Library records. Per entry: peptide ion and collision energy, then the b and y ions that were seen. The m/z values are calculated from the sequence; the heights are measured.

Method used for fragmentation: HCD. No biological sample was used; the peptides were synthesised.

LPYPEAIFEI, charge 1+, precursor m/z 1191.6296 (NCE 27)
m/z 211.144 intensidad 90 (b2); m/z 374.207 intensidad 90 (b3); m/z 408.213 intensidad 30 (y3); m/z 592.334 intensidad 20 (y5); m/z 600.303 intensidad 190 (b5)
m/z 671.340 intensidad 840 (b6); m/z 784.424 intensidad 700 (b7); m/z 818.429 intensidad 1000 (y7); m/z 931.492 intensidad 320 (b8); m/z 981.493 intensidad 160 (y8)
m/z 1060.535 intensidad 440 (b9); m/z 1078.546 intensidad 290 (y9)

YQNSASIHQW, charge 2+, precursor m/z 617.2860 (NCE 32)
m/z 205.097 intensidad 110 (y1); m/z 292.129 intensidad 920 (b2); m/z 333.156 intensidad 200 (y2); m/z 406.172 intensidad 110 (b3); m/z 451.212 intensidad 30 (b8++)
m/z 470.215 intensidad 1000 (y3); m/z 493.204 intensidad 40 (b4); m/z 515.241 intensidad 10 (b9++); m/z 535.754 intensidad 30 (y9++); m/z 583.299 intensidad 180 (y4)
m/z 670.331 intensidad 370 (y5); m/z 741.368 intensidad 240 (y6); m/z 828.400 intensidad 290 (y7); m/z 901.416 intensidad 30 (b8); m/z 942.443 intensidad 830 (y8)
m/z 1029.475 intensidad 20 (b9); m/z 1070.501 intensidad 20 (y9)

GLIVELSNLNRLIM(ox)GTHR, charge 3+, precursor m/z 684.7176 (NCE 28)
m/z 171.113 intensidad 90 (b2); m/z 175.119 intensidad 20 (y1); m/z 284.197 intensidad 330 (b3); m/z 383.265 intensidad 90 (b4); m/z 470.247 intensidad 20 (y4)
m/z 500.279 intensidad 10 (y8++); m/z 512.308 intensidad 70 (b5); m/z 557.301 intensidad 70 (y9++); m/z 605.351 intensidad 30 (b11++); m/z 613.843 intensidad 50 (y10++)
m/z 617.282 intensidad 60 (y5); m/z 625.392 intensidad 30 (b6); m/z 670.864 intensidad 130 (y11++); m/z 712.424 intensidad 10 (b7); m/z 714.380 intensidad 440 (y12++)
m/z 730.366 intensidad 20 (y6); m/z 770.922 intensidad 480 (y13++); m/z 835.444 intensidad 950 (y14++); m/z 884.978 intensidad 1000 (y15++); m/z 941.520 intensidad 220 (y16++)

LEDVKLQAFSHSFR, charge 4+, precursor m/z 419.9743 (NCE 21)
m/z 243.134 intensidad 150 (b2); m/z 273.643 intensidad 20 (y4++); m/z 317.159 intensidad 20 (y5++); m/z 358.161 intensidad 30 (b3); m/z 390.693 intensidad 10 (y6++)
m/z 407.556 intensidad 60 (y10+++); m/z 409.219 intensidad 50 (y3); m/z 426.212 intensidad 30 (y7++); m/z 440.579 intensidad 220 (y11+++); m/z 478.921 intensidad 1000 (y12+++)
m/z 490.241 intensidad 20 (y8++); m/z 521.935 intensidad 720 (y13+++); m/z 546.278 intensidad 20 (y4); m/z 546.783 intensidad 100 (y9++); m/z 610.830 intensidad 90 (y10++)
m/z 633.310 intensidad 40 (y5); m/z 660.365 intensidad 20 (y11++); m/z 851.416 intensidad 10 (y7)

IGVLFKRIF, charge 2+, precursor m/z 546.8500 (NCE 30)
m/z 166.086 intensidad 1000 (y1); m/z 171.113 intensidad 171 (b2); m/z 270.181 intensidad 400 (b3); m/z 279.170 intensidad 57 (y2); m/z 282.187 intensidad 114 (y4++)
m/z 355.721 intensidad 29 (y5++); m/z 383.265 intensidad 57 (b4); m/z 407.769 intensidad 86 (b7++); m/z 412.263 intensidad 343 (y6++); m/z 435.271 intensidad 86 (y3)
m/z 461.797 intensidad 257 (y7++); m/z 464.311 intensidad 114 (b8++); m/z 490.308 intensidad 686 (y8++); m/z 563.366 intensidad 286 (y4); m/z 710.435 intensidad 514 (y5)
m/z 823.519 intensidad 371 (y6); m/z 922.587 intensidad 57 (y7); m/z 979.609 intensidad 143 (y8)